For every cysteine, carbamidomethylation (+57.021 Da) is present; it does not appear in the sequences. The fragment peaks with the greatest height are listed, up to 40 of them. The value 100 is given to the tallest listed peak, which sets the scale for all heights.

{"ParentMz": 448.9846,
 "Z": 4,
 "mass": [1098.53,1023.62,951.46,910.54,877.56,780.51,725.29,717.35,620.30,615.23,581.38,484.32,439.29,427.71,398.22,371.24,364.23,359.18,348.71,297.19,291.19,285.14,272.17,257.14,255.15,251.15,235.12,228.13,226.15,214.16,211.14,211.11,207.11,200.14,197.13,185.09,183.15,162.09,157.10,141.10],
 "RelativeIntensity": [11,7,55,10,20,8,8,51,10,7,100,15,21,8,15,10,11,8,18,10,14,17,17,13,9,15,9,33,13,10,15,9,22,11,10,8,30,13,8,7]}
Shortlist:
  FSPIIHFPHPSRTEQ | very likely
Modified residues: none | Theoretical neutral mass: 1791.9057 Da | Precursor mass error: +2.0 ppm | Share of listed intensity explained: 28% | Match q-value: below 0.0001 | Residues the ladder does not order: F1-H6, S11-Q15
Identified fragments:
- 207.11: a2
- 359.18: y6++
- 364.23: IIH internal
- 398.22: IHF internal
- 427.71: y7++
- 620.30: y5
- 717.35: y6
- 951.46: y8
- 1098.53: y9

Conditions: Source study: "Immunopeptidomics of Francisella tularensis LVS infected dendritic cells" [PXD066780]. No protease was used to prepare these peptides. Spectrometer: Q Exactive.